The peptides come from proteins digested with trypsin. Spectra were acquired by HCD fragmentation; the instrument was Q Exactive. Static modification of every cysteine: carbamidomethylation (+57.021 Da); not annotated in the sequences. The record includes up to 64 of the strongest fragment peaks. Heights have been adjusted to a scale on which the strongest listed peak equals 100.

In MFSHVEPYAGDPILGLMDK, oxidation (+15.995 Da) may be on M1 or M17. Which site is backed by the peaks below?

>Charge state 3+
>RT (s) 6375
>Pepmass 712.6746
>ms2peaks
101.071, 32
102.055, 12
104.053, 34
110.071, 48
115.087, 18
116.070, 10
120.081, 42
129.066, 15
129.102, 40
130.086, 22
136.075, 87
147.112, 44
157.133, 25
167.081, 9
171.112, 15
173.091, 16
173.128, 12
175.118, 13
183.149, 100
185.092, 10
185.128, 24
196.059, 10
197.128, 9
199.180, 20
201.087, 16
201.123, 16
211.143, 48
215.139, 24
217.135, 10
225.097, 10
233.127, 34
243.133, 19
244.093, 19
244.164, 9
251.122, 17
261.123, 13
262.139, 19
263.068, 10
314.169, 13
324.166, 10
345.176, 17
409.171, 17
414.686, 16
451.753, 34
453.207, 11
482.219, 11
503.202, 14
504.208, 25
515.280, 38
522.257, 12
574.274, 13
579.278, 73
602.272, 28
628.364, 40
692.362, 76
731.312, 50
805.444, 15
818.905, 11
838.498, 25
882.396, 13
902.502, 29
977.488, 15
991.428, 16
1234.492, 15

The assignment to M17 agrees with y5 at 579.278, y6 at 692.362 and b6 at 731.312, while the assignment to M1 does not. The site turns out to be M17: MFSHVEPYAGDPILGLM(ox)DK.

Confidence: 99%
Peak labels: int AG-CO = 101.071, immonium E = 102.055, immonium M = 104.053, immonium H = 110.071, immonium F = 120.081, int AG = 129.066, y1-H2O = 129.102, y1-NH3 = 130.086, immonium Y = 136.075, y1 = 147.112, int LG = 171.112, int PI-CO = 183.149, int PI = 211.143, int SH = 225.097, int PY-CO = 233.127, int AGD = 244.093, a2 = 251.122, int PY = 261.123, y2 = 262.139, int M(ox)D = 263.068, int SHV = 324.166, y3-CH4SO = 345.176, y3 = 409.171, b7^2 = 414.686, y8^2 = 451.753, int SHVE = 453.207, b4 = 503.202, int PYAGD = 504.208, y5-CH4SO = 515.280, y4 = 522.257, a5 = 574.274, y5 = 579.278, b5 = 602.272, y6-CH4SO = 628.364, y6 = 692.362, b6 = 731.312, y7 = 805.444, y8-CH4SO = 838.498, y8 = 902.502, b8 = 991.428